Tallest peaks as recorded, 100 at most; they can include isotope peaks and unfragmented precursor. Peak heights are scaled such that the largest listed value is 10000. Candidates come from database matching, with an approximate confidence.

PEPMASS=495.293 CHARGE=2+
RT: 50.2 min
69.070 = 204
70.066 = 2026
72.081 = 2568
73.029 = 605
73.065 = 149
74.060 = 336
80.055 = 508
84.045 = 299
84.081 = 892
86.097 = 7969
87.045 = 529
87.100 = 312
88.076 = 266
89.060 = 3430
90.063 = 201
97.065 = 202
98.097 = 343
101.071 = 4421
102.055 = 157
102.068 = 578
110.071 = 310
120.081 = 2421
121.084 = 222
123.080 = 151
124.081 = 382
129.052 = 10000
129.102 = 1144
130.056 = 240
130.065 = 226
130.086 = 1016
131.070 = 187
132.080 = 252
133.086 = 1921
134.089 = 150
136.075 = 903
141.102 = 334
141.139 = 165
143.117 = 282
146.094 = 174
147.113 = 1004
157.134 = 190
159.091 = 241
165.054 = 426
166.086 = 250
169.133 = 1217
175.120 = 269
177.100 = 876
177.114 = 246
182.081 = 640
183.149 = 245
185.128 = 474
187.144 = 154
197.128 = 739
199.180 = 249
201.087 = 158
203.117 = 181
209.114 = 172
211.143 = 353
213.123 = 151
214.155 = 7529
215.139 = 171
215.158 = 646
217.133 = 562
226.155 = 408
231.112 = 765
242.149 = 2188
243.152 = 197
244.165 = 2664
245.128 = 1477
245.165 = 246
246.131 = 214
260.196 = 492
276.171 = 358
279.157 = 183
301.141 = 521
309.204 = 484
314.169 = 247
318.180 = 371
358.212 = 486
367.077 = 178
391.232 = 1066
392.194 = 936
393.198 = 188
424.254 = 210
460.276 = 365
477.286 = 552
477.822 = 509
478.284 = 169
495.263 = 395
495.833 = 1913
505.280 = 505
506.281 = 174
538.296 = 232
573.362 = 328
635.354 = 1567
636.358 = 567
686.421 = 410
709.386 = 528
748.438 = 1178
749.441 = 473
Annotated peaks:
147.11  y1 +K
244.17  y2 +P
391.23  y3 +F
538.30  y4 +F
635.35  y5 +P
318.18  y5(2+)
748.44  y6 +L
242.15  b2 +(cam)-AI
129.10  y1-H2O
130.09  y1-NH3
226.16  y2-H2O
101.07  a1
214.16  a2
183.15  internal LP-CO
211.14  internal LP
217.13  internal PF-CO
245.13  internal PF
358.21  internal LPF
392.19  internal PFF
505.28  internal LPFF
70.07  P immonium
84.08  K-NH3 immonium
86.10  L/I immonium
120.08  F immonium
87.10  L/I immonium+i
121.08  F immonium+i
215.16  a2+i
243.15  b2+i
245.17  y2+i
246.13  internal PF+i
393.20  internal PFF+i
506.28  internal LPFF+i
636.36  y5+i
749.44  y6+i
Plausible peptides:
* (cam)-AILPFFPK (80%)

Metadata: Conditions of this sample: material: lung. The peptides come from proteins digested with trypsin. Fragmentation technique: HCD.